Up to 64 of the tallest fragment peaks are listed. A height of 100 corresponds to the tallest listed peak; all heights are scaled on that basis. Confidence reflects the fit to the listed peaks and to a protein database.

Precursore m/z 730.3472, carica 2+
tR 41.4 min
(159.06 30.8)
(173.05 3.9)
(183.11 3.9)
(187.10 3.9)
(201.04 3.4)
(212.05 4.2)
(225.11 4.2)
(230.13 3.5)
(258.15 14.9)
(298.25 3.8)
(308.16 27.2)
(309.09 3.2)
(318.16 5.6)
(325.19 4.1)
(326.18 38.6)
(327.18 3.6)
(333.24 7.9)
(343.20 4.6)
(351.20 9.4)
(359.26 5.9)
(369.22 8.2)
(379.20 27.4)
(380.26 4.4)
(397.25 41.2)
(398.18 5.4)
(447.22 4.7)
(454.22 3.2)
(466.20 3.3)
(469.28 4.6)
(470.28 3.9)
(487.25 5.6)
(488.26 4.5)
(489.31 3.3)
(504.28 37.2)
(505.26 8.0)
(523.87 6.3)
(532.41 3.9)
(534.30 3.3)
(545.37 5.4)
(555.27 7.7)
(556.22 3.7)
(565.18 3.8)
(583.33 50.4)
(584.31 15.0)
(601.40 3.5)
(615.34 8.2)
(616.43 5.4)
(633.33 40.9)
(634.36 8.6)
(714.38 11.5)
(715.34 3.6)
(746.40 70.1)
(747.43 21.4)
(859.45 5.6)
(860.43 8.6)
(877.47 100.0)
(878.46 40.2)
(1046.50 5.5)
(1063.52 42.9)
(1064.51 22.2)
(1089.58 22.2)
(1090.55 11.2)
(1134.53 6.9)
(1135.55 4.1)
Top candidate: [-17.0265]-QLTAWMLEGNGEK, 99%
Formula: C64H98N16O21S
Calculated mass: 1458.6813 Da
Precursor error: -1.0 ppm
Explained intensity: 83%
Annotated peaks: y3 +GEK 333.24, y4 +N 447.22, y5 +G 504.28, y6 +E 633.33, y7 +L 746.40, y8 +M 877.47, y9 +W 1063.52, y9 2+ 532.41, y10 +A 1134.53, b2 +[-17.0265]-QL 225.11, b3 +T 326.18, b4 +A 397.25, b5 +W 583.33, b6 +M 714.38, y2-H2O 258.15, y5-NH3 487.25, y6-H2O 615.34, y8-H2O 859.45, y8-NH3 860.43, y9-NH3 1046.50, b3-H2O 308.16, b4-H2O 379.20, a3 298.25, a4 369.22, a5 555.27, imm(W) 159.06, b4 isotope 398.18, y5 isotope 505.26, b5 isotope 584.31, y6 isotope 634.36, b6 isotope 715.34, y7 isotope 747.43, y8 isotope 878.46, y9 isotope 1064.51, y10 isotope 1135.55

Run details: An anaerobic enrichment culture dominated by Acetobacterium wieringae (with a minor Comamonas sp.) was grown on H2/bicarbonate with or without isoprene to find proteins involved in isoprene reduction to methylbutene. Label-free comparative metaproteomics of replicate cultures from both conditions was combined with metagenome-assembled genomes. Experimental condition: organism: enrichment culture (Acetobacterium wieringae and Comamonas sp.); material: cells; medium: H2/bicarbonate minimal medium; treatment: no isoprene; time: 10 days. The peptides come from proteins digested with trypsin. The measurements used Orbitrap Fusion Lumos as the mass spectrometer and HCD for fragmentation. MS2 resolution: low (0.5 m/z tolerance).